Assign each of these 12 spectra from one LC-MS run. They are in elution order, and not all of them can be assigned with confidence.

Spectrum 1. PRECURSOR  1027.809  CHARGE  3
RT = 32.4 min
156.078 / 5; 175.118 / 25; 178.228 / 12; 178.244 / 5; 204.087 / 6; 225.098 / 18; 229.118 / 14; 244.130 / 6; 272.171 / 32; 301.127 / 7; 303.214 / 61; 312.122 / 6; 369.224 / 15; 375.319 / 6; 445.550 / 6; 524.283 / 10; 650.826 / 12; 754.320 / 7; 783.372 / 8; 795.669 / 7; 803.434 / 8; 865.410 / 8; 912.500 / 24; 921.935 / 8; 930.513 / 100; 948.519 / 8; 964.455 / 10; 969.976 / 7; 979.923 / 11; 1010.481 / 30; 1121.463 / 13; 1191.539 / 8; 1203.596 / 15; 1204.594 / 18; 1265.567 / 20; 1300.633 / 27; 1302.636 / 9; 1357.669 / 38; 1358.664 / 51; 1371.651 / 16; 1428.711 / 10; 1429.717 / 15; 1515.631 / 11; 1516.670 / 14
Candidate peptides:
1. LDVSHSDTEESVTDHAGPPSSELQGSDKR picked at isotope +1 (fairly high)
Modified residues: none | Matched intensity: 43% | Order taken from the database: L1-D2, V3-D14, P19-E22, L23-D27
Ion assignments: 175.118 y(1), 229.118 b(2), 244.130 y(4)-H2O²⁺, 303.214 y(2), 650.826 y(12)²⁺, 783.372 y(15)²⁺, 803.434 y(7), 1203.596 y(11), 1204.594 y(11) iso1, 1300.633 y(12), 1357.669 y(13), 1358.664 y(13) iso1, 1428.711 y(14), 1429.717 y(14) iso1, 1515.631 b(14)

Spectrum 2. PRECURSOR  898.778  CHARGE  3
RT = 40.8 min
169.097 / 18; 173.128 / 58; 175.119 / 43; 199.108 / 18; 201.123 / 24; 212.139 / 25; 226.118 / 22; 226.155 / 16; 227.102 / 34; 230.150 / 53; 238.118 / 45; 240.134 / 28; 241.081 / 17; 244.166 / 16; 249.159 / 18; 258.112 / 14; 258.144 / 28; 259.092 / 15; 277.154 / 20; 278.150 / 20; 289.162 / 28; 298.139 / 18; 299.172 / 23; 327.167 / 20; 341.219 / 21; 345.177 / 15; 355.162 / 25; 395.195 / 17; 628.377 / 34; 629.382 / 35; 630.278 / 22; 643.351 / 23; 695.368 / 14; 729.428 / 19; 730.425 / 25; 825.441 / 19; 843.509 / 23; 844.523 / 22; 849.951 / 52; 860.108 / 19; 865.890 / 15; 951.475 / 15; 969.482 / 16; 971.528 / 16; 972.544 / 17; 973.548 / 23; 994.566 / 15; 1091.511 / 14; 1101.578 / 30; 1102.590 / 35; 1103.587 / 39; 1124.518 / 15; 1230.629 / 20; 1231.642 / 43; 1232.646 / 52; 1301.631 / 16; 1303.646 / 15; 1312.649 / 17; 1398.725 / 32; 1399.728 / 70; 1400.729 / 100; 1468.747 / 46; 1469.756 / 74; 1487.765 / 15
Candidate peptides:
1. SIGSLPEREPS(+79.97)ASTSQKDLAAAAAQK picked at isotope +1 (very low)
2. S(+79.97)IGSLPEREPSASTSQKDLAAAAAQK picked at isotope +1 (very low)
3. SIGSLPEREPSAS(+79.97)TSQKDLAAAAAQK picked at isotope +1 (very low)
4. SIGSLPEREPSASTS(+79.97)QKDLAAAAAQK picked at isotope +1 (very low)
Ion assignments, taking the likeliest candidate: 173.128 a(2), 201.123 b(2), 230.150 a(3), 240.134 b(3)-H2O, 258.144 b(3), 327.167 b(4)-H2O, 345.177 b(4), 695.368 y(14)²⁺, 1303.646 y(25)²⁺

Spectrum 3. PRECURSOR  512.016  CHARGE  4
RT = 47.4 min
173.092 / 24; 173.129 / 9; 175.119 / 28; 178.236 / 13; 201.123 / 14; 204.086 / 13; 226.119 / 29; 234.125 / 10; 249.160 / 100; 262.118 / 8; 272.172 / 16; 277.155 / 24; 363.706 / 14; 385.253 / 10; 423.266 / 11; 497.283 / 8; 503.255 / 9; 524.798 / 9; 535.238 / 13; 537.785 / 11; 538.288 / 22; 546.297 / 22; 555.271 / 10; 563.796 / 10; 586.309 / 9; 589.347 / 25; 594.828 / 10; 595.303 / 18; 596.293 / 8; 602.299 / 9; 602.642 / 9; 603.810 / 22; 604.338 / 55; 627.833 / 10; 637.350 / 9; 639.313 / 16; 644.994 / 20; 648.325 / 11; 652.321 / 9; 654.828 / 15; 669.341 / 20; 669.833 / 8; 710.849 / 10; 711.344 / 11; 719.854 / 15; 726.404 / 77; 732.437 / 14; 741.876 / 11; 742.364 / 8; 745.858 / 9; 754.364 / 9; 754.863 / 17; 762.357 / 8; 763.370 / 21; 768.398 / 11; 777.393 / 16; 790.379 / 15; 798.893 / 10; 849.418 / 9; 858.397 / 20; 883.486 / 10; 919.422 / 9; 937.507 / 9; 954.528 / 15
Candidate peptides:
1. YLATASTMDHARHGFLPR picked at isotope +1 (very low)
2. LYSRFTSLDKGEN(+0.98)GTLSR (very low)
Ion assignments, taking the likeliest candidate: 175.119 y(1), 249.160 a(2), 272.172 y(2), 277.155 b(2), 363.706 y(6)²⁺, 385.253 y(3), 589.347 y(5), 710.849 y(12)-NH3²⁺, 711.344 y(12)-NH3²⁺ iso1, 726.404 y(6), 754.364 y(13)-NH3²⁺, 754.863 y(13)-NH3²⁺ iso1

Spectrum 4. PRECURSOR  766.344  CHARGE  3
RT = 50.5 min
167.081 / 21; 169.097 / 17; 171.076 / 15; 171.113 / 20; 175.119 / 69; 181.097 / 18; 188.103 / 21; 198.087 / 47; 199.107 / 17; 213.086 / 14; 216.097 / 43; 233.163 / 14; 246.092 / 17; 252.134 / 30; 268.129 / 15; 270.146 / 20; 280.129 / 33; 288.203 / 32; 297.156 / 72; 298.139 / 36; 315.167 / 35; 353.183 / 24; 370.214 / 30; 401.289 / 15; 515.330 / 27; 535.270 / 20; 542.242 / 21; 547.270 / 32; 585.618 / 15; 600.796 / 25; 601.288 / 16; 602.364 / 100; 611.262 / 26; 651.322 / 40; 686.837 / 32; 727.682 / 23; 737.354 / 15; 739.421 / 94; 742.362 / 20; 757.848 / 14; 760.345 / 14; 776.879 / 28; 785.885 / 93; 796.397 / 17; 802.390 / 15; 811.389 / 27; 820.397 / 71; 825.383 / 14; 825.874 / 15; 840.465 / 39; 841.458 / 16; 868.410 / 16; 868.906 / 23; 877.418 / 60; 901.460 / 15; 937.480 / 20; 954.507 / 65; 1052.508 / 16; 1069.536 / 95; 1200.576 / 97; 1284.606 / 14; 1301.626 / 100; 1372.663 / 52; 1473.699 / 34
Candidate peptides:
1. QSVMNSPT(+79.97)ATMN(+0.98)NTHSNILR (fairly high)
Modified residues: phosphorylation on T8 and deamidation on N12 | Matched intensity: 68% | Order taken from the database: Q1-S2, M4-S6, P7-T8
Ion assignments: 175.119 y(1), 188.103 a(2), 198.087 b(2)-H2O, 216.097 b(2), 246.092 internal MN, 288.203 y(2), 297.156 b(3)-H2O, 298.139 b(3)-NH3, 315.167 b(3), 370.214 y(6)²⁺, 401.289 y(3), 515.330 y(4), 535.270 y(9)²⁺, 542.242 b(5)-H2O, 600.796 y(10)²⁺, 602.364 y(5), 651.322 y(11)²⁺, 686.837 y(12)²⁺, 739.421 y(6), 760.345 precursor-H2O³⁺, 776.879 y(14)-H3PO4²⁺, 820.397 y(15)-H3PO4²⁺, 825.874 y(14)²⁺, 840.465 y(7), 877.418 y(16)-H3PO4²⁺, 937.480 y(8)-NH3, 954.507 y(8), 1052.508 y(9)-NH3, 1069.536 y(9), 1200.576 y(10), 1284.606 y(11)-NH3, 1301.626 y(11), 1372.663 y(12)

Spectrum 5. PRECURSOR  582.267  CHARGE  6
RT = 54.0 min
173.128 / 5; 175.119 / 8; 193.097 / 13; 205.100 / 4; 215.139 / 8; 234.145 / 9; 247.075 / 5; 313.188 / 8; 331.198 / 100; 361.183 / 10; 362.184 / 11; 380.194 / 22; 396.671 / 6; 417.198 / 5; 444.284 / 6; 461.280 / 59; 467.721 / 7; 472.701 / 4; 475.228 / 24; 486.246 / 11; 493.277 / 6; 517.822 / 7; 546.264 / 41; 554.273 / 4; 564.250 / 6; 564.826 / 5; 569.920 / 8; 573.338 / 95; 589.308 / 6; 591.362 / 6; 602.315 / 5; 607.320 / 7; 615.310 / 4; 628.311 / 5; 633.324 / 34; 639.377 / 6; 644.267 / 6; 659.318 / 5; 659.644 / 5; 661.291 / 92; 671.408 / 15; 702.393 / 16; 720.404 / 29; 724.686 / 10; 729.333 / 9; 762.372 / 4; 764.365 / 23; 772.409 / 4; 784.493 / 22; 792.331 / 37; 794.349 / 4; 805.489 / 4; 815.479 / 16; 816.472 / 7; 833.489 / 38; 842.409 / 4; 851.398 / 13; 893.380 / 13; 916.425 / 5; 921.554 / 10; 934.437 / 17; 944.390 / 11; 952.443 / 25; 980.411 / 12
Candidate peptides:
1. VESLSDGSSHMAGDLPSDEDEGEDDKLNILPSK picked at isotope +2 (low)
Ion assignments: 234.145 y(2), 313.188 y(3)-H2O, 331.198 y(3), 417.198 internal ESLS, 444.284 y(4), 671.408 y(6), 784.493 y(7), 842.409 y(15)-H2O²⁺, 893.380 b(18)²⁺, 952.443 y(17)²⁺

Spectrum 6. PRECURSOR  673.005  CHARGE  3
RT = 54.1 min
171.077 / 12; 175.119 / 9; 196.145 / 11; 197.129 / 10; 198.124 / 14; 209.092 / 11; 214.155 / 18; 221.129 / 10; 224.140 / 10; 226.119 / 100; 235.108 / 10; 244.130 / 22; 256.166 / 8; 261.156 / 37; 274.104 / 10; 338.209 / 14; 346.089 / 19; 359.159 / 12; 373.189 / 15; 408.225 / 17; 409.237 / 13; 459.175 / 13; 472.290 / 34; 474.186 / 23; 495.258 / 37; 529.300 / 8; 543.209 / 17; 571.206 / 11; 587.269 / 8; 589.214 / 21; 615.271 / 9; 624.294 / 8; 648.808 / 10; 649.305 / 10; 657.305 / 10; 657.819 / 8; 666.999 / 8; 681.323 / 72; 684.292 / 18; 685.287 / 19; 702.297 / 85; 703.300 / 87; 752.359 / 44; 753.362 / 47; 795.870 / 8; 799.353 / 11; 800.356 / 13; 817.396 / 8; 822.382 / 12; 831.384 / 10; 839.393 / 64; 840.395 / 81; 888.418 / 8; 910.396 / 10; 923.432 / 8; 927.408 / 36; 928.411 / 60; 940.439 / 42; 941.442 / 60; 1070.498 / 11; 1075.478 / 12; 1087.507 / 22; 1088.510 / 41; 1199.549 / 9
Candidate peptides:
1. QLLAALAQSNHDTT(+79.97)PTVR picked at isotope +1 (very low)
2. QLLAALAQSNHDT(+79.97)TPTVR picked at isotope +1 (very low)
3. QLLAALAQS(+79.97)NHDTTPTVR picked at isotope +1 (very low)
Ion assignments, taking the likeliest candidate: 175.119 y(1), 214.155 a(2), 224.140 b(2)-H2O, 338.209 b(3)-NH3, 409.237 b(4)-NH3, 472.290 y(4), 666.999 precursor-NH3³⁺, 795.870 y(14)²⁺, 822.382 y(15)-H2O²⁺, 831.384 y(15)²⁺

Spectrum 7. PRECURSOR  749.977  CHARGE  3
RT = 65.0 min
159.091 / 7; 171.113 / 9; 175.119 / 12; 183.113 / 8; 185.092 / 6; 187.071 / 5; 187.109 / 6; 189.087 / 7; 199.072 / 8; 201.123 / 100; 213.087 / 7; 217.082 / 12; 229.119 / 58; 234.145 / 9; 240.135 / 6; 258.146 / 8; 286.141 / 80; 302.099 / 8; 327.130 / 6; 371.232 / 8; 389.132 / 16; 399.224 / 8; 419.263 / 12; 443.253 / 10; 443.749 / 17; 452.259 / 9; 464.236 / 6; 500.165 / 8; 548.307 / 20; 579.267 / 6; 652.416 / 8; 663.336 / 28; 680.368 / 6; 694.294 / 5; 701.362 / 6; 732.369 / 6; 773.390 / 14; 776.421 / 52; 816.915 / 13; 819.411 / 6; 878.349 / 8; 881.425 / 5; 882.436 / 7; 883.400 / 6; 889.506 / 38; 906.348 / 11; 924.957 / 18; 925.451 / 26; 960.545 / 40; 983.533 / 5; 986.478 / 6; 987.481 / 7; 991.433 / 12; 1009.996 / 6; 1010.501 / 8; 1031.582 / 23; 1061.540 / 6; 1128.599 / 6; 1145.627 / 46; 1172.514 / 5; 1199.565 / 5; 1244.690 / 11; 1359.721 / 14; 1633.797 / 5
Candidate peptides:
1. GSAC(+57.02)GSRAPSEYGS(+79.97)HLNSSSR picked at isotope +1 (very low)
2. GSAC(+57.02)GSRAPSEY(+79.97)GSHLNSSSR picked at isotope +1 (very low)
3. GSAC(+57.02)GSRAPS(+79.97)EYGSHLNSSSR picked at isotope +1 (very low)
Ion assignments, taking the likeliest candidate: 175.119 y(1), 663.336 y(6), 906.348 b(17)²⁺

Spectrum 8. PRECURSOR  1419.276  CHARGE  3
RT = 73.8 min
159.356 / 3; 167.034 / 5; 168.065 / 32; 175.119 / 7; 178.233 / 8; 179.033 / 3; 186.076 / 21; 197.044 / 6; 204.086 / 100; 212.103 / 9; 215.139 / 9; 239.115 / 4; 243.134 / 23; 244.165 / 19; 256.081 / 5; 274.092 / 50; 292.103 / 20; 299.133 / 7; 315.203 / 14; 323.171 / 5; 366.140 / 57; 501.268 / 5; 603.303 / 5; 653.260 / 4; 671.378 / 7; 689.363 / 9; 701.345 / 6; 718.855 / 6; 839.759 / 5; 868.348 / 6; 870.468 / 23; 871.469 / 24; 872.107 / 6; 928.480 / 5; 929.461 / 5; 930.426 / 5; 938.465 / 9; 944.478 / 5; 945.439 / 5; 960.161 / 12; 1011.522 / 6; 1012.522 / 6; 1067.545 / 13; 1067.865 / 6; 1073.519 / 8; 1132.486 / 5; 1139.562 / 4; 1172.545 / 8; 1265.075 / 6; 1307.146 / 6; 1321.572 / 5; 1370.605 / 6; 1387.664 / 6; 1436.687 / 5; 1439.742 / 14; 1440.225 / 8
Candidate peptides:
1. IELPNS(+79.97)TSTEVEMTPS(+79.97)SEASEPVQN(+0.98)GNLSHNIEAADAPK picked at isotope +1 (very low)
Ion assignments: 215.139 a(2), 243.134 b(2), 244.165 y(2), 315.203 y(3), 501.268 y(5), 701.345 y(7), 718.855 y(14)²⁺, 928.480 y(9), 929.461 y(18)-H2O²⁺, 938.465 y(18)²⁺, 1073.519 y(21)-NH3²⁺

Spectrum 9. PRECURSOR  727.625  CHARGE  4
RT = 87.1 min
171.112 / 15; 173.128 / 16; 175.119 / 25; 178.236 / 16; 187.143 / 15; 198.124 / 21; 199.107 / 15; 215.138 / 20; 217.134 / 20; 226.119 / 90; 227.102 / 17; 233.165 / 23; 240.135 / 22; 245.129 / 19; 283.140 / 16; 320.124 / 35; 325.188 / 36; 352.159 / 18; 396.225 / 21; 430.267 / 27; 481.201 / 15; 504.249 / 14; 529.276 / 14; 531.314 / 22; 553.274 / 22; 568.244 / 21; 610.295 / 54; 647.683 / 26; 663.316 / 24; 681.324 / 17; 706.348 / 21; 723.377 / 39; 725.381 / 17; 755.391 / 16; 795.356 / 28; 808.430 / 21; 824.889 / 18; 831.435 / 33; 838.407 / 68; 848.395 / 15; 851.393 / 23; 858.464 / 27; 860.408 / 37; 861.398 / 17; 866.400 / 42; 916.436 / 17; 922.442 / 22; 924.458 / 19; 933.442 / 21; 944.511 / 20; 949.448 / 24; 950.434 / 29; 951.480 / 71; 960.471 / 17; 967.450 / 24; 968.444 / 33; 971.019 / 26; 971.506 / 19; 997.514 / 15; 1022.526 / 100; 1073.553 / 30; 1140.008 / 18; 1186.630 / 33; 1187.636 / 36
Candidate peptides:
1. VDHESLNATPQVAMQVLEIHYTPSVK picked at isotope +1 (fairly high)
Modified residues: none | Matched intensity: 35% | Order taken from the database: V1-H3, P10-V12, A13-V16, H20-Y21, P23-K26
Ion assignments: 325.188 internal PQV, 352.159 b(3), 396.225 y(10)³⁺, 430.267 y(4), 481.201 b(4), 531.314 y(5), 568.244 b(5), 663.316 b(6)-H2O, 681.324 b(6), 795.356 b(7), 808.430 y(14)²⁺, 831.435 y(7), 838.407 a(8), 848.395 b(8)-H2O, 866.400 b(8), 944.511 y(8), 949.448 b(9)-H2O, 950.434 b(9)-NH3, 967.450 b(9), 1073.553 y(9), 1186.630 y(10), 1187.636 y(10) iso1

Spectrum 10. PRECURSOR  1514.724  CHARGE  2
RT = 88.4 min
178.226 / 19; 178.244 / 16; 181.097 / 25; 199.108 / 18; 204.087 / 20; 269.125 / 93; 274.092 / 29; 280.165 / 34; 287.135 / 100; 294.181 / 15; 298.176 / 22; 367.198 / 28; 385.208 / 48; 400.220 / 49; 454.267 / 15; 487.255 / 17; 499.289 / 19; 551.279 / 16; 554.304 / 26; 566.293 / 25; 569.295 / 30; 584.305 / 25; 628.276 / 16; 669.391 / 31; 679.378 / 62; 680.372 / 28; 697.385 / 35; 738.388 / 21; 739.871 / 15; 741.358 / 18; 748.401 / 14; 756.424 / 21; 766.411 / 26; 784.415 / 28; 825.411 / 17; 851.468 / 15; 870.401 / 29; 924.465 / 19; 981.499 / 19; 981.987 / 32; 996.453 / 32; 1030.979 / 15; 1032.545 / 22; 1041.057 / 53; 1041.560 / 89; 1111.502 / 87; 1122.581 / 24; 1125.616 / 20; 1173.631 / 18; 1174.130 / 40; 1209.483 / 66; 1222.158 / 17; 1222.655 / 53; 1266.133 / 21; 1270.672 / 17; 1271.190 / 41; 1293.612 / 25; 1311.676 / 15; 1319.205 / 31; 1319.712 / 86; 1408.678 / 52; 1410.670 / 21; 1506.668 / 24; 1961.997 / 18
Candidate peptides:
1. GTQLPTVSPSPPVM(+15.99)IPTVPHT(+79.97)EYIEGSP picked at isotope +1 (medium)
2. GTQLPTVSPSPPVM(+15.99)IPTVPHTEYIEGS(+79.97)P picked at isotope +1 (very low)
Ion assignments, taking the likeliest candidate: 269.125 b(3)-H2O, 280.165 internal PTV-H2O, 287.135 b(3), 294.181 internal PPV, 298.176 internal PTV, 385.208 internal PTVS, 400.220 b(4), 554.304 internal PPVM(+15.99)I, 569.295 internal PTVSPS, 669.391 a(7), 679.378 b(7)-H2O, 680.372 b(7)-NH3, 697.385 b(7), 756.424 a(8), 766.411 b(8)-H2O, 784.415 b(8), 981.499 y(18)-H3PO4²⁺, 1111.502 y(10)-H3PO4, 1209.483 y(10), 1408.678 y(13)-H3PO4, 1506.668 y(13), 1961.997 y(18)-H3PO4

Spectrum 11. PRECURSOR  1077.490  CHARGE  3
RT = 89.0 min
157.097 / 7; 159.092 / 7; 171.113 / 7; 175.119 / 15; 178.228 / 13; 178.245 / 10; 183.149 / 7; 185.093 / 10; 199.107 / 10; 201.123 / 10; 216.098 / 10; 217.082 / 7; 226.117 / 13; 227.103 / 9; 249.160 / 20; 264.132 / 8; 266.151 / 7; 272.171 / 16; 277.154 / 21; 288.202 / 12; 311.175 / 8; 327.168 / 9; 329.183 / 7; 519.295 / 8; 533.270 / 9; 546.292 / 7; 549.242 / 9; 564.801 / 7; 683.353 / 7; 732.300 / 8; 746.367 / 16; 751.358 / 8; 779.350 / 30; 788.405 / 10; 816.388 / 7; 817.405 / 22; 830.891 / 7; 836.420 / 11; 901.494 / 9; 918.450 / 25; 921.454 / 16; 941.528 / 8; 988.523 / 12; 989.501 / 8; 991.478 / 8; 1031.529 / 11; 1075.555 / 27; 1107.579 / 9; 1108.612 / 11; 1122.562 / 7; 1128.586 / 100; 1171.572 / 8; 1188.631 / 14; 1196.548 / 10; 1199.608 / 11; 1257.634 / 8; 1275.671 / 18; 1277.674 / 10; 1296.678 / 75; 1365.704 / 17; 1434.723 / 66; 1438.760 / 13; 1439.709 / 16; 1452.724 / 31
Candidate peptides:
1. GPDHAAMVPSSS(+79.97)PTSMSAYSLSSLNMGTLPR picked at isotope +1 (very low)
2. GPDHAAMVPSSSPTSMSAY(+79.97)SLSSLNMGTLPR picked at isotope +1 (very low)
3. GPDHAAMVPS(+79.97)SSPTSMSAYSLSSLNMGTLPR picked at isotope +1 (very low)
4. GPDHAAMVPSSSPTSMS(+79.97)AYSLSSLNMGTLPR picked at isotope +1 (very low)
Ion assignments, taking the likeliest candidate: 175.119 y(1), 272.171 y(2), 549.242 b(6), 751.358 a(8), 779.350 b(8), 788.405 y(7), 901.494 y(8), 988.523 y(9), 1075.555 y(10), 1188.631 y(11), 1275.671 y(12)

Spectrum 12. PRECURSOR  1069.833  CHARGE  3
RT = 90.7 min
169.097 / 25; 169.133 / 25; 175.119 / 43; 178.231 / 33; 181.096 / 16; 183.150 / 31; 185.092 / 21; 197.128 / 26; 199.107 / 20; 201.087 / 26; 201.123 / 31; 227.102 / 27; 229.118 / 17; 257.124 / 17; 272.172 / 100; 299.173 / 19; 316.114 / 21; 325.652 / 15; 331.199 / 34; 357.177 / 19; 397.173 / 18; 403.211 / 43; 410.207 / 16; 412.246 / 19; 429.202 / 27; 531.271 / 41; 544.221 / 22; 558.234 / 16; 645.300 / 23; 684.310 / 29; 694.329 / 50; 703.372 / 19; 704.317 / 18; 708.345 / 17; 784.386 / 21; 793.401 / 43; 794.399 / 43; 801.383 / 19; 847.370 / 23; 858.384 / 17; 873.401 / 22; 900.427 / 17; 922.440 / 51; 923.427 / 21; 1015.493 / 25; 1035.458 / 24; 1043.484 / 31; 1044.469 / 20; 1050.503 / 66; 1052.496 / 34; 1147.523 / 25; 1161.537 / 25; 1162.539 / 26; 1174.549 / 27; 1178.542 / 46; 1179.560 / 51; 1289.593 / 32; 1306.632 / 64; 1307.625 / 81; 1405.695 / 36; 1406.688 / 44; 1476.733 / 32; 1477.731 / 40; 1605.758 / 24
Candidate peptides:
1. VAEDLESEGLMAEEVQ(+0.98)AVQQQEVYGAMPR (medium)
2. VAEDLESEGLMAEEVQAVQQQEVYGAMPR picked at isotope +1 (very low)
3. VAEDLESEGLMAEEVQAVQ(+0.98)QQEVYGAMPR (very low)
Ion assignments, taking the likeliest candidate: 175.119 y(1), 201.087 internal AE, 229.118 y(4)-NH3²⁺, 257.124 internal QQ, 272.172 y(2), 299.173 internal AVQ, 316.114 internal AED, 357.177 internal QEV, 397.173 b(4)-H2O, 403.211 y(3), 531.271 y(5), 645.300 y(11)-NH3²⁺, 694.329 y(6), 793.401 y(7), 794.399 y(7) iso1, 922.440 y(8), 1015.493 a(10), 1043.484 b(10), 1050.503 y(9), 1161.537 y(10)-NH3, 1162.539 y(10)-NH3 iso1, 1174.549 b(11), 1178.542 y(10), 1289.593 y(11)-NH3, 1306.632 y(11), 1307.625 y(11) iso1, 1405.695 y(12), 1406.688 y(12) iso1, 1476.733 y(13), 1477.731 y(13) iso1, 1605.758 y(14)

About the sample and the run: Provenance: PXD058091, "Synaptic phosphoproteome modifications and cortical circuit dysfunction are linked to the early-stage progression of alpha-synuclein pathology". The sample was obtained from Mus musculus. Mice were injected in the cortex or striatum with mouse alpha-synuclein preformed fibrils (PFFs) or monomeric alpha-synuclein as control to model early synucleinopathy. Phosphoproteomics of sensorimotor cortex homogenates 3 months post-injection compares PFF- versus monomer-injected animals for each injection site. Recorded for this sample: strain: C57; material: sensorimotor cortex homogenate; treatment: alpha-synuclein preformed fibrils; time: 3 months post-injection; extract: phosphopeptide enrichment (PolyMAC). The protease used was trypsin. For these measurements the instrument was Orbitrap Fusion Lumos and fragmentation was done by HCD.